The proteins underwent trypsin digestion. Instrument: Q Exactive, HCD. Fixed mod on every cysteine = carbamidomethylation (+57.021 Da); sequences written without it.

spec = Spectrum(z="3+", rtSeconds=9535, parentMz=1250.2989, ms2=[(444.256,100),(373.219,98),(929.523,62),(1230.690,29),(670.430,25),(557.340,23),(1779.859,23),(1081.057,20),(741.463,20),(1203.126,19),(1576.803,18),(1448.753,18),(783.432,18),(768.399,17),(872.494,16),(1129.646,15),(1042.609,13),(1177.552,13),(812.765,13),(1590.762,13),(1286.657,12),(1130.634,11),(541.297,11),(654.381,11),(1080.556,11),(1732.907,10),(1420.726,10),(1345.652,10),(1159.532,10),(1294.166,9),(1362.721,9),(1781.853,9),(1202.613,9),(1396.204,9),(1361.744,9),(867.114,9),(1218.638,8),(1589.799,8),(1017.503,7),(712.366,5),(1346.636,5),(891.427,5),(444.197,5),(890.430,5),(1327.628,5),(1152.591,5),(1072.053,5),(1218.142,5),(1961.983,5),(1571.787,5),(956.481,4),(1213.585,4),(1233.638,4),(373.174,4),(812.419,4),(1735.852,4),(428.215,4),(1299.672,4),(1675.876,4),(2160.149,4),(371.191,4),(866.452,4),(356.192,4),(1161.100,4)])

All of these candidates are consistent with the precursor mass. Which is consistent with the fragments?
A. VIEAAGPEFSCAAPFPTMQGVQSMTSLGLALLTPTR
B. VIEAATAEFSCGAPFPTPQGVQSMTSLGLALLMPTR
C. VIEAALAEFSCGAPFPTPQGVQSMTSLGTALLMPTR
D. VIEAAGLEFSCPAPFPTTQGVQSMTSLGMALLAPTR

D, sequence VIEAAGLEFSCPAPFPTTQGVQSMTSLGMALLAPTR. Compare the matched b and y ions: 2 for A, 1 for B, 1 for C and 25 for D.

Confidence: 0.99
Fragment assignments:
y3: 373.219
y4: 444.256
y5: 557.340
y6: 670.430
y7: 741.463
y8: 872.494
y9: 929.523
y10: 1042.609
y11: 1129.646
y12: 1230.690
y13: 1361.744
y14: 1448.753
y15: 1576.803
y16: 1675.876
y17: 1732.907
y19: 1961.983
y21: 2160.149
y21²⁺: 1080.556
y23²⁺: 1202.613
y25²⁺: 1286.657
b6: 541.297
b7: 654.381
b8: 783.432
b11: 1177.552
b13: 1345.652
y3-NH3: 356.192
y21-NH3²⁺: 1072.053
b11-H2O: 1159.532
b13-H2O: 1327.628
b15-H2O: 1571.787
int. AGLE: 371.191
int. PTTQ: 428.215
y21²⁺ iso1: 1081.057